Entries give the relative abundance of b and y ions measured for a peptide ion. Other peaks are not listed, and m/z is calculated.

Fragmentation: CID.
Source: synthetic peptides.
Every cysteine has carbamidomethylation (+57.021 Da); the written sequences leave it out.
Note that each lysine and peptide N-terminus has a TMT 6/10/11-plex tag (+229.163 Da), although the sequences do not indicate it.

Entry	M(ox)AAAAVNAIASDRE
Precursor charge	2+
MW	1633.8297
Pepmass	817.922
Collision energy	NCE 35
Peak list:
744.396   100.0 b13^2
304.162   50.0 y2
1116.564   50.0 y11
1187.601   50.0 y12
875.422   25.0 y8
1045.527   25.0 y10
1258.639   25.0 y13
1331.683   25.0 b12
//

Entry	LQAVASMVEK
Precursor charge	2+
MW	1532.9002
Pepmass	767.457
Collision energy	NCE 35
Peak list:
893.496   100.0 y6
641.418   81.0 b4
542.350   63.0 b3
822.459   60.0 y5
471.313   57.0 b2
712.456   57.0 b5
735.427   56.0 y4
992.565   53.0 y7
376.276   52.0 y1
1191.661   49.0 y9
1158.639   45.0 b9
1063.602   44.0 y8
505.318   43.0 y2
343.254   39.0 b1
604.387   32.0 y3
1029.596   32.0 b8
799.488   24.0 b6
930.528   18.0 b7
//

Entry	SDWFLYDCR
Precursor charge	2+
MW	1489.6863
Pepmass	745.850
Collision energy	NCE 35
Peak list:
1156.551   100.0 b7
335.150   77.0 y2
432.229   29.0 b2
1059.472   28.0 y7
878.461   15.0 b5
765.377   12.0 b4
1041.524   10.0 b6
726.324   9.0 y5
618.308   7.0 b3
317.202   4.0 b1
873.392   4.0 y6
613.240   3.0 y4
1174.499   3.0 y8
450.177   2.0 y3
1316.582   2.0 b8
//

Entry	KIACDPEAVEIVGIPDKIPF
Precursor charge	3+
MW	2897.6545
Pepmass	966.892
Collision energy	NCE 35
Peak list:
786.429   100.0 b10^2
921.016   93.0 b13^2
945.561   87.0 y6
842.971   66.0 b11^2
892.505   59.0 b12^2
1318.769   41.0 b18^2
977.558   38.0 b14^2
1115.666   35.0 y8
1046.607   20.0 b5
721.908   18.0 b9^2
523.807   17.0 b5^2
672.373   11.0 b8^2
1214.735   10.0 y9
1058.645   9.0 y7
636.855   7.0 b7^2
733.481   7.0 y4
1262.227   6.0 b17^2
473.284   5.0 y6^2
1327.819   3.0 y10
848.508   2.0 y5
1083.598   2.0 b16^2
1442.808   2.0 b9
1456.861   2.0 y11
587.428   1.0 b1
700.512   1.0 b2
878.508   1.0 y14^2
1026.084   1.0 b15^2
1272.702   1.0 b7
1343.739   1.0 b8
1571.850   1.0 b10
1684.934   1.0 b11
1853.062   1.0 y15
1954.108   1.0 b14
//

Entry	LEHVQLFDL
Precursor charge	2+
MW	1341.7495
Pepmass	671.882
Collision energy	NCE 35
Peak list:
606.335   100.0 b8^2
475.287   63.0 b6^2
418.745   46.0 b5^2
548.821   33.0 b7^2
708.424   17.0 b4
836.483   13.0 b5
609.356   10.0 b3
949.567   6.0 b6
635.340   4.0 y5
472.297   3.0 b2
354.716   2.0 b4^2
394.197   2.0 y3
507.281   2.0 y4
734.408   1.0 y6
//

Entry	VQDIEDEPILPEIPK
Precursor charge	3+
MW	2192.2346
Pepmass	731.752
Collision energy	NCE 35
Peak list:
812.508   100.0 y5
473.328   89.0 y2
406.758   46.0 y5^2
1381.741   34.0 b10
1058.520   27.0 b7
568.368   12.0 y8^2
463.300   11.0 y6^2
1268.657   10.0 b9
814.451   9.0 b5
376.276   6.0 y1
586.413   6.0 y3
925.592   5.0 y6
715.455   4.0 y4
811.466   4.0 y12^2
685.408   3.0 b4
632.889   2.0 y9^2
929.478   2.0 b6
457.297   1.0 b2
572.324   1.0 b3
754.924   1.0 y11^2
//

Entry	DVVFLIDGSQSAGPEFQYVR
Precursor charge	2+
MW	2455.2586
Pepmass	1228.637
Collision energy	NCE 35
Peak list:
1425.676   100.0 y13
1031.597   88.0 b7
1540.703   71.6 y14
803.486   56.7 b5
916.570   56.7 b6
690.402   34.3 b4
1653.787   22.4 y15
1175.651   20.9 b9
995.495   17.9 y8
543.334   16.4 b3
1153.564   11.9 y10
1766.871   11.9 y16
1913.939   11.9 y17
444.266   10.4 b2
1368.654   10.4 y12
1461.779   9.0 b12
938.473   7.5 y7
712.378   6.0 y5
1066.532   6.0 y9
1088.619   6.0 b8
1281.622   6.0 y11
1744.896   6.0 b15
577.285   4.5 y10^2
713.341   3.0 y13^2
957.473   3.0 y17^2
1007.007   3.0 y18^2
1056.542   3.0 y19^2
1303.710   3.0 b10
1390.742   3.0 b11
1518.800   3.0 b13
345.197   1.5 b1
641.315   1.5 y11^2
883.939   1.5 y16^2
//

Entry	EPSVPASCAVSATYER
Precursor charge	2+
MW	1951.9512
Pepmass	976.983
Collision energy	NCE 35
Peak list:
1311.600   100.0 y12
1594.753   78.0 y15
359.213   27.0 b1
642.366   26.0 b4
543.298   13.0 b3
1143.510   7.0 y10
1227.624   7.0 b10
726.342   6.0 y6
797.880   6.0 y15^2
1778.847   6.0 b15
896.447   5.0 y8
656.304   4.0 y12^2
1056.478   4.0 y9
1214.547   4.0 y11
1410.668   4.0 y13
810.456   3.0 b6
825.410   3.0 y7
897.488   3.0 b7
1128.556   3.0 b9
1314.656   3.0 b11
1385.693   3.0 b12
1497.700   3.0 y14
456.266   2.0 b2
568.273   2.0 y4
639.310   2.0 y5
705.838   2.0 y13^2
1057.519   2.0 b8
1486.741   2.0 b13
467.225   1.0 y3
//